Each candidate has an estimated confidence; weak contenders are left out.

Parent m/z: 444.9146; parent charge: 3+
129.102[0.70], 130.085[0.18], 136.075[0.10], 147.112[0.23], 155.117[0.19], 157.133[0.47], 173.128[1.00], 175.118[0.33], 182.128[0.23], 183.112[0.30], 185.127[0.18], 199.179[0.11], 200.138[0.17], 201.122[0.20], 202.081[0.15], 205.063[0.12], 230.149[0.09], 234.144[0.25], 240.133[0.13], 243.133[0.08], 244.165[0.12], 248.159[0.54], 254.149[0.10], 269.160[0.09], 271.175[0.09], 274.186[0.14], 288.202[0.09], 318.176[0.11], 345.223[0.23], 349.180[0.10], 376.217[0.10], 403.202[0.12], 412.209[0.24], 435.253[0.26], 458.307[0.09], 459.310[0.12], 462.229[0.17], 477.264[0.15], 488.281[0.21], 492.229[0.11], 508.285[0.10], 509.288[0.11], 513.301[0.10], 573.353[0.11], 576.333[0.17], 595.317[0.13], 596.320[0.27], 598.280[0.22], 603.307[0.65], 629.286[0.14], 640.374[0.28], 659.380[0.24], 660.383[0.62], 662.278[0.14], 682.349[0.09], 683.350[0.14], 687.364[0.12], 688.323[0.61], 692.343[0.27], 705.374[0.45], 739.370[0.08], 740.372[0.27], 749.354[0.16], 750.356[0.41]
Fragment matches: y1-H2O = 129.10, y2 = 248.16, b2-NH3 = 183.11, y6 = 692.34, y1 = 147.11, b2-H2O = 182.13, y1-NH3 = 130.09, b2 = 200.14, b9-NH3²⁺ = 477.26, y4 = 492.23, b3-NH3 = 254.15, b5 = 513.30, b3 = 271.18, y2-H2O = 230.15
First choice: KAALEKSLEDTK
Confidence: confident
Modified residues: none
Calculated mass: 1331.7296 Da
Precursor mass error: -5.7 ppm
Bonds covered: 7 of 11
Neutral mass: 1331.722 Da
Residues whose order the peaks leave open: K1-A2, L4-E5, S7-L8, E9-D10

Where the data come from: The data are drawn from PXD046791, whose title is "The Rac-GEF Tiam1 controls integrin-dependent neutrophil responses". In terms of species, the sample is from Mus musculus. The study asks how the Rac-GEF Tiam1 controls neutrophil adhesion, migration and effector responses. Proteins binding nucleotide-free GST-Rac1-G15A were pulled down from fMLP-stimulated wild type and Tiam1 knockout mouse neutrophils and identified by mass spectrometry. Conditions of this sample: material: neutrophils; treatment: fMLP; bait GST-Rac1-G15A; extract: GST-Rac1-G15A pull-down, high-pH reversed-phase fractions. The peptides result from digestion with trypsin. Recorded with HCD fragmentation (instrument: Orbitrap Fusion Lumos).